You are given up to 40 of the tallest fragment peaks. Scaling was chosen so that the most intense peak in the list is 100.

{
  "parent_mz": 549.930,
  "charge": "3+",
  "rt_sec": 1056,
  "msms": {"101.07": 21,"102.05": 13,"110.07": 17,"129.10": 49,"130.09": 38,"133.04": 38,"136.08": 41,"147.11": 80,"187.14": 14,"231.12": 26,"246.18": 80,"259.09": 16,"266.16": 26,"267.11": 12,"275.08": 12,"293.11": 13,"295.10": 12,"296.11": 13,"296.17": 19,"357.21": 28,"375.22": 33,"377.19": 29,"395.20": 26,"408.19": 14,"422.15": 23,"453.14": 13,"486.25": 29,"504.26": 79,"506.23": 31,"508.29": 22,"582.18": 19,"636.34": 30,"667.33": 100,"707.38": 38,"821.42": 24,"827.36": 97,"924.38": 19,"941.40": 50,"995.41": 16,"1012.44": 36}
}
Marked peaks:
667.33: y5
827.36: y6
147.11: y1
246.18: y2
504.26: y4
941.40: y7
129.10: y1-18
136.08: imm. Y
707.38: b6
133.04: imm. C(cam)
130.09: y1-17
1012.44: y8
375.22: y3
636.34: b5
377.19: b3-18
486.25: y4-18
357.21: y3-18
266.16: b2
395.20: b3
821.42: b7
422.15: internal YEE
508.29: b4
101.07: imm. Q
924.38: y7-17
582.18: internal C(+57.02)YEE
110.07: imm. H
995.41: y8-17
259.09: internal EE
102.05: imm. E
293.11: internal YE
453.14: internal C(+57.02)YE
267.11: internal HE
275.08: internal NC(+57.02)
Leading candidate: KHELQANC(+57.02)YEEVK
Match confidence: confident
Runners-up: none
Mods: carbamidomethylation on C8; Chemical formula: C70H110N20O24S; Matched intensity: 90%; Species: Homo sapiens; Stretches of unproven order: K1-H2

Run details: Sample: Homo sapiens. Conditions of this sample: clinical group: histologically normal; time: adult; material: monocytes; extract: basic reversed-phase peptide fractionation; method: basic reversed-phase fractionation, LTQ Orbitrap Velos; fraction: 08. The data were collected using HCD fragmentation.